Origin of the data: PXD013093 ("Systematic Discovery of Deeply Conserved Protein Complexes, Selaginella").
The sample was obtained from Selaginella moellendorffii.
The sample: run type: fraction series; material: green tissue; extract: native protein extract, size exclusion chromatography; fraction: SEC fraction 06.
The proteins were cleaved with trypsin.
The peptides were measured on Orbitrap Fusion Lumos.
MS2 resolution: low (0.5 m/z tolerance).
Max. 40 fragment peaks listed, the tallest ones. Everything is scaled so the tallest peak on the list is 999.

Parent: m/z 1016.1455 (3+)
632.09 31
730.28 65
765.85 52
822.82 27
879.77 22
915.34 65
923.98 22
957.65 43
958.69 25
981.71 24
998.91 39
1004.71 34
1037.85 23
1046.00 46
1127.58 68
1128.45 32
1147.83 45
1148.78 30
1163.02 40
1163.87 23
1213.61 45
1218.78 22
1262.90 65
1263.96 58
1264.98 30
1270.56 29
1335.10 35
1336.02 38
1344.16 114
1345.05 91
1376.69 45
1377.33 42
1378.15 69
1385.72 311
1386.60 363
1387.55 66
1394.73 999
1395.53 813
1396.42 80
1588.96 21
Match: GPLENLSDHLADPVANNAW(kyn)AYATNFTPGS [unlikely]
Measured neutral mass: 3045.415 Da
Annotation: 915.34 is b18^2+, 1262.90 is b12, 730.28 is b14^2+, 1263.96 is b12 M+1, 765.85 is b15^2+, 1147.83 is b11, 957.65 is y9, 1163.02 is b22^2+, 632.09 is b12^2+, 1148.78 is b11 M+1, 1270.56 is b24^2+, 822.82 is b16^2+, 958.69 is y9 M+1, 1218.78 is y11, 879.77 is b17^2+, 1588.96 is y15